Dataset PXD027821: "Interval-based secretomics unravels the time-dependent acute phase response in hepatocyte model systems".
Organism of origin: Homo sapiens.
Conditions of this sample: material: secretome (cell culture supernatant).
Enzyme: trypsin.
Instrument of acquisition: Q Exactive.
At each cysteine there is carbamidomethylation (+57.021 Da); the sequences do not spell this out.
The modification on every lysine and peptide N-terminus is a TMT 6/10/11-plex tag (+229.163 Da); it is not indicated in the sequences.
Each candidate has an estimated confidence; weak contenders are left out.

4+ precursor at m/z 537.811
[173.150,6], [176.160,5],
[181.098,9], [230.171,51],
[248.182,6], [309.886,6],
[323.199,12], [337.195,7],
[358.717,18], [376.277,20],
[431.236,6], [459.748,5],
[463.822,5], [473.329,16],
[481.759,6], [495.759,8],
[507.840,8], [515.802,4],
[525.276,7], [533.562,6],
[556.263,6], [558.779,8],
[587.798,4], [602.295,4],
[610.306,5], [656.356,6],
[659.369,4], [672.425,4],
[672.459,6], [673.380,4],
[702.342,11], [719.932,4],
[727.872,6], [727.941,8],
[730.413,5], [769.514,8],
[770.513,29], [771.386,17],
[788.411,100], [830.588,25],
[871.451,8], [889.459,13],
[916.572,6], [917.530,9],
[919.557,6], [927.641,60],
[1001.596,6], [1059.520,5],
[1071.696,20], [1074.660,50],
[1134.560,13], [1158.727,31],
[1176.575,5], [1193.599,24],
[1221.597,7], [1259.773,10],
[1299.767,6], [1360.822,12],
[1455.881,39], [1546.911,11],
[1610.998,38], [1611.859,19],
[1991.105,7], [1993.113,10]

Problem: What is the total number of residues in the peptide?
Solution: A total of 14 residues.

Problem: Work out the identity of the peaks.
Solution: 230.171 is whole tag | 309.886 is y4+++ | 337.195 is b4++ | 376.277 is y1 | 495.759 is b7++ | 507.840 is y5++ | 558.779 is b9-H2O++ | 602.295 is b10-H2O++ | 656.356 is b4-NH3 | 673.380 is b4 | 771.386 is b5-NH3 | 788.411 is b5 | 830.588 is y3 | 871.451 is b6-H2O | 889.459 is b6 | 927.641 is y4 | 1059.520 is b8-H2O | 1071.696 is y6 | 1134.560 is b9 | 1158.727 is y7 | 1193.599 is a10 | 1221.597 is b10 | 1259.773 is y8 | 1360.822 is y9

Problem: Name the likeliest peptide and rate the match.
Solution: RASEDTTSGSPPKK
Estimated confidence: 99%
Close rivals: none

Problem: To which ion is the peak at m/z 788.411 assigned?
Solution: The ion b5 accounts for m/z 788.411: the first 5 residues (RASED), charge 1+.

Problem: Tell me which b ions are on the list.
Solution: b4, b5, b6, b7, b9 and b10.